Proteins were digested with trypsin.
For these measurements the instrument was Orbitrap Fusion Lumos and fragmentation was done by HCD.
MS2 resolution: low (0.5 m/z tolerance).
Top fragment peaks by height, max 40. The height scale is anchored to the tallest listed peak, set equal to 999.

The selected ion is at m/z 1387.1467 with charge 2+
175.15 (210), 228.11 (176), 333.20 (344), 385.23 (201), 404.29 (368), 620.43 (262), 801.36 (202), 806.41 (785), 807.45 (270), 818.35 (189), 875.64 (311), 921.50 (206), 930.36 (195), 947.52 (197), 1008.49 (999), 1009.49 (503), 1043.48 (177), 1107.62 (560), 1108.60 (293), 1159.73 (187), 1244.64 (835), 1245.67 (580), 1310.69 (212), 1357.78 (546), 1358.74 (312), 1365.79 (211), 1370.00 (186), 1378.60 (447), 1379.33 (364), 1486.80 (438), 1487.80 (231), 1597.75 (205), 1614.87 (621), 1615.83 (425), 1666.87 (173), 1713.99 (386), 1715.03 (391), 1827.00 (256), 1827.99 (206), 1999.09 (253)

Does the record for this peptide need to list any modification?
Yes: carbamidomethylation on C3.

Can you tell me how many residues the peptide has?
It contains 23 residues.

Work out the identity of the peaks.
m/z 1008.49: y8+
m/z 1244.64: y10+
m/z 806.41: y6+
m/z 1614.87: y13+
m/z 1245.67: y10+ iso1
m/z 1107.62: y9+
m/z 1357.78: y11+
m/z 1009.49: y8+ iso1
m/z 1378.60: prec-H2O++
m/z 1486.80: y12+
m/z 1615.83: y13+ iso1
m/z 1715.03: y14+ iso1
m/z 1713.99: y14+
m/z 404.29: y3+
m/z 333.20: b3+
m/z 1358.74: y11+ iso1
m/z 1108.60: y9+ iso1
m/z 807.45: y6+ iso1
m/z 620.43: y5+
m/z 1827.00: y15+
m/z 1487.80: y12+ iso1
m/z 175.15: y1+
m/z 1827.99: y15+ iso1
m/z 921.50: y7+
m/z 1597.75: y13-NH3+
m/z 801.36: b7-NH3+
m/z 947.52: b8+
m/z 930.36: b8-NH3+
m/z 818.35: b7+
m/z 1159.73: b10+
m/z 1043.48: b9-NH3+
m/z 1666.87: b14+

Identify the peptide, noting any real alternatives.
TAC(cam)LENEELVQELHVSDWSETQR (confidence 99%)

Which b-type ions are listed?
b3, b7, b8, b10 and b14.

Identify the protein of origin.
73 kDa paraflagellar rod protein (PFRC, Q26789), residues 25 to 47.

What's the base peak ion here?
Assignment for m/z 1008.49: y8+, i.e. the last 8 residues (SDWSETQR), charge 1+.